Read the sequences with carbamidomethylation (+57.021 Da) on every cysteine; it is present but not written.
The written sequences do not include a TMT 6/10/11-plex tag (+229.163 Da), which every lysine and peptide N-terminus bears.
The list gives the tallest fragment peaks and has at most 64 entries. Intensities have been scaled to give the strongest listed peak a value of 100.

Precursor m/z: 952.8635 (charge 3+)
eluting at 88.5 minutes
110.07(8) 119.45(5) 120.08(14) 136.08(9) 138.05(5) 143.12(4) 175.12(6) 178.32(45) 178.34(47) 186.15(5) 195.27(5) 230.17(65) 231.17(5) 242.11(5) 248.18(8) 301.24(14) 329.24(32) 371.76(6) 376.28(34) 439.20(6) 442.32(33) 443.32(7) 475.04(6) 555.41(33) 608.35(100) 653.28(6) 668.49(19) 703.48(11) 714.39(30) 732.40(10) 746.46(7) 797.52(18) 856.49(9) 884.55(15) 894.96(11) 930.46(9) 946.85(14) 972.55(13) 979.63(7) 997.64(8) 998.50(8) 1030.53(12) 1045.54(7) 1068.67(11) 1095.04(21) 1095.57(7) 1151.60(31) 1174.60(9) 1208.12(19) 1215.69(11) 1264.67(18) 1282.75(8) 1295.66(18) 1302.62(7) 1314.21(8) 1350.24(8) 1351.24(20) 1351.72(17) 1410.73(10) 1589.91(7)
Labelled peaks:
230.17	intact tag
301.24	a_1
329.24	b_1
376.28	y_1
442.32	b_2
555.41	b_3
608.35	y_8^2+
668.49	b_4
714.39	y_10^2+
746.46	y_4
797.52	b_5
884.55	b_6
894.96	y_13^2+
930.46	y_14^2+
946.85	prec-H2O^3+
972.55	y_6
979.63	b_7-H2O
997.64	b_7
1030.53	y_16^2+
1068.67	b_8
1095.04	y_17^2+
1151.60	y_18^2+
1208.12	y_19^2+
1215.69	y_8
1264.67	y_20^2+
1282.75	b_10-H2O
1410.73	y_10-NH3
Putative IDs:
1. VLLIESLATMEPDSRPELQEK (confidence 0.99)
PTMs: only the fixed ones | Elemental formula: C120[13C]8H216N28[15N]2O40S | Monoisotopic mass: 2855.5720 Da | Error: -1.2 ppm | Intensity explained: 63% | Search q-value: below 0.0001 | Protein's organism: Homo sapiens | Neutral mass: 2855.569 Da

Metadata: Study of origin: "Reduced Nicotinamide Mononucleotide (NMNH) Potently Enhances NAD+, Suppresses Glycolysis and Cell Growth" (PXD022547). Biological source: Homo sapiens. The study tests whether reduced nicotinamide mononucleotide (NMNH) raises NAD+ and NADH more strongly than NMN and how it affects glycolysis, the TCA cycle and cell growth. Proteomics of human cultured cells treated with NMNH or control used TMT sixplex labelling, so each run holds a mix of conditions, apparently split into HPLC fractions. The sample: material: cultured cells. Proteolysis was carried out with trypsin. Note that the data were acquired on Orbitrap Fusion Lumos with HCD fragmentation.